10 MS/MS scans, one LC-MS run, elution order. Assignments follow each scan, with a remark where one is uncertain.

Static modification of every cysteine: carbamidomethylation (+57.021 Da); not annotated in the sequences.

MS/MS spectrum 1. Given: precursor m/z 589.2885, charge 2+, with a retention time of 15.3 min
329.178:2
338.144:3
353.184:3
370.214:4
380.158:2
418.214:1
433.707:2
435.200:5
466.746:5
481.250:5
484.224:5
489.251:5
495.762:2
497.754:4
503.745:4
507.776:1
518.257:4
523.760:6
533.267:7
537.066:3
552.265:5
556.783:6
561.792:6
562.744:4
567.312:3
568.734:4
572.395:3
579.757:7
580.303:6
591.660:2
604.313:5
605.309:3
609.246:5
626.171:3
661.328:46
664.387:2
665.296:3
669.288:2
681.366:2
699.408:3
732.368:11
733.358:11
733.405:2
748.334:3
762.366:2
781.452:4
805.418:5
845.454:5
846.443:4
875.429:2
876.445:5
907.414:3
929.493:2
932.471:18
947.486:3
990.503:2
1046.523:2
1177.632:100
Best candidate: MGGSLAGASAEAR (confidence 0.99)
Modifications: none
Source protein: Dynamin-related GTPase (CHLRE_02g079550v5, A0A2K3E0G2)
Organism: Chlamydomonas reinhardtii
Observed mass: 1176.562 Da
Ions assigned:
- 533.267: y5
- 604.313: y6
- 661.328: y7
- 732.368: y8
- 845.454: y9
- 932.471: y10
- 466.746: y10²⁺
- 1046.523: y12
- 523.760: y12²⁺

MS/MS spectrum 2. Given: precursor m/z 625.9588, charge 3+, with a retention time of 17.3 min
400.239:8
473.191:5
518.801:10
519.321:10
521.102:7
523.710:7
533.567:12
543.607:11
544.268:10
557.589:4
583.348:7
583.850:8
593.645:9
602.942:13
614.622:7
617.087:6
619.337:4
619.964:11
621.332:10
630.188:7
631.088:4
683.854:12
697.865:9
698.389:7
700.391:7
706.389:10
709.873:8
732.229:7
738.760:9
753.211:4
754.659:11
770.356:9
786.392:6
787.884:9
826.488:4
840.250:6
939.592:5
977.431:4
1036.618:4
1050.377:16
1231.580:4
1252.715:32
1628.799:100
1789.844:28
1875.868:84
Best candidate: SCGCCSQPLKAGGLPQR (confidence 0.90)
Modifications: only the fixed ones
Source protein: Uncharacterized protein (CHLRE_06g296500v5, A8IPD5)
Organism: Chlamydomonas reinhardtii
Observed mass: 1874.855 Da
Ions assigned:
- 698.389: y7
- 826.488: y8
- 939.592: y9
- 1036.618: y10
- 706.389: y13²⁺
- 786.392: y14²⁺
- 1628.799: y15
- 543.607: y15³⁺
- 840.250: b7
- 1050.377: b9
- 697.865: y13-NH3²⁺
- 619.964: p-H2O³⁺
- 1875.868: p

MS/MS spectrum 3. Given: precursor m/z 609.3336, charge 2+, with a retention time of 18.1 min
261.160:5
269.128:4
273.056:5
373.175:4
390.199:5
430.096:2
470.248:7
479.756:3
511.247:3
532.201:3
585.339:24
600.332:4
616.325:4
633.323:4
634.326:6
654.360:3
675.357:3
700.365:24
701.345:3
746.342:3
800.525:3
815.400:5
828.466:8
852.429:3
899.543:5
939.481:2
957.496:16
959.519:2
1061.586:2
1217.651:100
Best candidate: FIEKDPALER (confidence 0.90)
Modifications: none
Source protein: Clp R domain-containing protein (CHLRE_11g467575v5, A0A2K3D7B7)
Organism: Chlamydomonas reinhardtii
Observed mass: 1216.653 Da
Ions assigned:
- 585.339: y5
- 700.365: y6
- 828.466: y7
- 957.496: y8
- 261.160: b2
- 390.199: b3
- 633.323: b5
- 939.481: y8-H2O
- 470.248: y8-H2O²⁺
- 600.332: p-H2O²⁺
- 1217.651: p
- 373.175: internal EKD

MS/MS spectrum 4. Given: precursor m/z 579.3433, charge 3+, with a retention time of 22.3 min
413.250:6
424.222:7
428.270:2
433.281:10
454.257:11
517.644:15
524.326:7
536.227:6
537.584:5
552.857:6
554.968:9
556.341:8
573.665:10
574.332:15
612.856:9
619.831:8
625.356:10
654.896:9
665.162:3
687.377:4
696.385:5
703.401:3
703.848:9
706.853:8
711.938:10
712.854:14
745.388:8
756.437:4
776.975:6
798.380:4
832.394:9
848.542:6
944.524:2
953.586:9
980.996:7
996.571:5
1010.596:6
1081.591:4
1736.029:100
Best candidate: GQKVVNTGSPIKVPVGR (confidence 0.90)
Modifications: none
Source protein: ATP synthase subunit beta, mitochondrial (ATP2, P38482)
Organism: Chlamydomonas reinhardtii
Observed mass: 1735.008 Da
Ions assigned:
- 428.270: y4
- 433.281: y8²⁺
- 612.856: y12²⁺
- 711.938: y14²⁺
- 413.250: b4
- 1081.591: b11
- 654.896: b13²⁺
- 703.401: b14²⁺
- 848.542: y8-NH3
- 573.665: p-NH3³⁺

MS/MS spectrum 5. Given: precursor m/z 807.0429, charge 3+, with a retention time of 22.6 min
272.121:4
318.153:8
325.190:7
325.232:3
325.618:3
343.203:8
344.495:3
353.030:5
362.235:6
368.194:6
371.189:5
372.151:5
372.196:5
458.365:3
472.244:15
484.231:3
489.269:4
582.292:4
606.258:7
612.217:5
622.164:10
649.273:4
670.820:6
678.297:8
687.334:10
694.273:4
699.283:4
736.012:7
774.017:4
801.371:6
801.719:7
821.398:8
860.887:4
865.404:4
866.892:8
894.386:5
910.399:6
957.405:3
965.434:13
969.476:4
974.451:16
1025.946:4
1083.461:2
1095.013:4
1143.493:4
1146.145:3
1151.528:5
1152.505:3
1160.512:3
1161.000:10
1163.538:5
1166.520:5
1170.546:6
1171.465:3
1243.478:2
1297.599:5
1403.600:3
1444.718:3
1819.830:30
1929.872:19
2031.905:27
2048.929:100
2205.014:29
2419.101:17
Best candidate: EVAATAGPDAAACRAASTAASCSPR (confidence 0.60); else something else (confidence 0.40)
Observed mass: 2418.107 Da
Ions assigned:
- 606.258: y5
- 1819.830: y18
- 910.399: y18²⁺
- 974.451: y20²⁺
- 2048.929: y21
- 371.189: b4
- 472.244: b5
- 1929.872: y20-H2O
- 965.434: y20-H2O²⁺
- 2031.905: y21-NH3
- 582.292: b7-H2O
- 865.404: b10-H2O
- 801.371: p-NH3³⁺
- 2419.101: p

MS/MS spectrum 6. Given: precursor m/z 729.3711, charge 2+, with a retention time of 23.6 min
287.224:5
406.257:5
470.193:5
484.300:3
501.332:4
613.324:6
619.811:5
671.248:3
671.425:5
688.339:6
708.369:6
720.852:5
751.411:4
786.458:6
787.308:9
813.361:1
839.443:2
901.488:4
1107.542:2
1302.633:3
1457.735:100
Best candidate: NAELEDDVAGLRR (confidence 0.90)
Modifications: none
Observed mass: 1456.728 Da
Ions assigned:
- 501.332: y4
- 671.425: y6
- 786.458: y7
- 901.488: y8
- 787.308: b7
- 484.300: y4-NH3
- 720.852: p-NH3²⁺
- 1457.735: p

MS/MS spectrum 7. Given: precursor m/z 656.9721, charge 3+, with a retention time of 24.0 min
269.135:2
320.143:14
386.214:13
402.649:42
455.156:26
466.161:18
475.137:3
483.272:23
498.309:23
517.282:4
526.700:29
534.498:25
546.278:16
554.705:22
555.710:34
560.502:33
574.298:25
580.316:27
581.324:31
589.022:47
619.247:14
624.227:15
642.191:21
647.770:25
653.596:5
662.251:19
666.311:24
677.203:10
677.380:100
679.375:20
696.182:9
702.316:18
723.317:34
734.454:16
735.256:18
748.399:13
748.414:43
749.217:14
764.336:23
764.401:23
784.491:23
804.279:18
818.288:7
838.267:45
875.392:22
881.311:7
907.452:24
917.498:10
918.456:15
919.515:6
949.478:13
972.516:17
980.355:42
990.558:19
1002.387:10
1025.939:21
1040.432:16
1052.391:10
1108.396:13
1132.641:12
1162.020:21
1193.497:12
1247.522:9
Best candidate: SCCGACAAAAAGIAPPPGPGR (confidence 0.90)
Modifications: only the fixed ones
Source protein: Glyoxysomal processing protease, glyoxysomal (CHLRE_12g548200v5, A0A2K3D6D8)
Organism: Chlamydomonas reinhardtii
Observed mass: 1967.894 Da
Ions assigned:
- 386.214: y4
- 483.272: y5
- 580.316: y6
- 677.380: y7
- 748.414: y8
- 696.182: b6
- 838.267: b8
- 980.355: b10
- 1108.396: b12
- 972.516: y11-NH3
- 749.217: b7-H2O

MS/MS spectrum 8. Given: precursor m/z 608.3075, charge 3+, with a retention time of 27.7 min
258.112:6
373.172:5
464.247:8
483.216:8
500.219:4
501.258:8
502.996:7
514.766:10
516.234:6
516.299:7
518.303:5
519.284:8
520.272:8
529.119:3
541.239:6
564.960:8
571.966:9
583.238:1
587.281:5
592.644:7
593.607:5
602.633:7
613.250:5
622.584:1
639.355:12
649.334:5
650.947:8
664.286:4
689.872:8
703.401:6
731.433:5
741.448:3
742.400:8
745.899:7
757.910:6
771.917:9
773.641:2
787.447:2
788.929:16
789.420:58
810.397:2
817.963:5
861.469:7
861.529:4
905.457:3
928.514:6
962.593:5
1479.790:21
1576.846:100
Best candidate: MDPTTSETTKLVSIGDK (confidence 0.90)
Modifications: none
Source protein: F-ATPase gamma subunit (CHLRE_15g635850v5, A0A2K3CWG2)
Organism: Chlamydomonas reinhardtii
Observed mass: 1821.901 Da
Ions assigned:
- 519.284: y5
- 731.433: y7
- 639.355: y12²⁺
- 689.872: y13²⁺
- 1479.790: y14
- 1576.846: y15
- 788.929: y15²⁺
- 602.633: p-NH3³⁺
- 373.172: internal SIGD
- 516.234: internal PTTSE

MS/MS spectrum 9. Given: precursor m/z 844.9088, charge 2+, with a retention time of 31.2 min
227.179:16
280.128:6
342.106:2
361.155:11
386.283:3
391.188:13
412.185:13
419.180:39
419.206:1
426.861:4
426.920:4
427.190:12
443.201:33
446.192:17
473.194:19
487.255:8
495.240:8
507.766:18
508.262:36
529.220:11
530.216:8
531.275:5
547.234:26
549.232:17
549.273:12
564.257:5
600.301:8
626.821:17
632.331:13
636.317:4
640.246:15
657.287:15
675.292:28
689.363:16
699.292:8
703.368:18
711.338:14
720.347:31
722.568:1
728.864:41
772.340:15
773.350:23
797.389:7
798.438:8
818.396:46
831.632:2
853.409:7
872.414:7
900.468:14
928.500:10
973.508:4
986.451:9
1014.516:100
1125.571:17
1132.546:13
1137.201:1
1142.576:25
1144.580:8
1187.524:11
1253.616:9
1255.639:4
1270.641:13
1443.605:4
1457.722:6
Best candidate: TMWQQPVDAGAISER (confidence 0.99)
Modifications: none
Source protein: GIY-YIG domain-containing protein (CHLRE_16g671950v5, A0A2K3CVP8)
Organism: Chlamydomonas reinhardtii
Observed mass: 1687.803 Da
Ions assigned:
- 391.188: y3
- 632.331: y6
- 703.368: y7
- 818.396: y8
- 1014.516: y10
- 507.766: y10²⁺
- 1142.576: y11
- 1270.641: y12
- 728.864: y13²⁺
- 419.180: b3
- 547.234: b4
- 675.292: b5
- 772.340: b6
- 986.451: b8
- 487.255: y4-NH3
- 1125.571: y11-NH3
- 1253.616: y12-NH3
- 626.821: y12-H2O²⁺
- 720.347: y13-NH3²⁺
- 529.220: b4-H2O
- 530.216: b4-NH3
- 657.287: b5-H2O
- 853.409: b7-H2O
- 443.201: internal WQQ

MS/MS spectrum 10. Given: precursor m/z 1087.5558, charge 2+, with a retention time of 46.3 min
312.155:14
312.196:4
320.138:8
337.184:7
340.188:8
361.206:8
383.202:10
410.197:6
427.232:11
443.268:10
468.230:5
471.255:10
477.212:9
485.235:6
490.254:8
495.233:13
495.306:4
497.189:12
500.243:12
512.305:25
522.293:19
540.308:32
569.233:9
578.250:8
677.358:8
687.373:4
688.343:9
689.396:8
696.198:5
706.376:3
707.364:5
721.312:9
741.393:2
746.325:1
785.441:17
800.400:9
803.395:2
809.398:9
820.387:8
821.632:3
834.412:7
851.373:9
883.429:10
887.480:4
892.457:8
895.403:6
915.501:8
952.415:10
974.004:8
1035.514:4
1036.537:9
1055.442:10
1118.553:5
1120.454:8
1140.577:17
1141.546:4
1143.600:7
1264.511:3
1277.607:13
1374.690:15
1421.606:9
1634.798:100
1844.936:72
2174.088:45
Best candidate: EVTPLPYSFPEEPVVEDVK (confidence 0.90)
Modifications: none
Source protein: Peptidase M16 C-terminal domain-containing protein (CHLRE_16g647500v5, A0A2K3CSK6)
Organism: Chlamydomonas reinhardtii
Observed mass: 2173.097 Da
Ions assigned:
- 361.206: y3
- 490.254: y4
- 785.441: y7
- 1140.577: y10
- 1374.690: y12
- 1634.798: y14
- 1844.936: y16
- 540.308: b5
- 809.398: y14-NH3²⁺
- 312.155: b3-H2O
- 522.293: b5-H2O
- 512.305: a5
- 2174.088: p

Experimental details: The sample under study is from Chlamydomonas reinhardtii. Sample conditions: material: purified mitochondria; extract: immunoprecipitation eluate. Cleavage enzyme: trypsin. Note that the instrument was Q Exactive.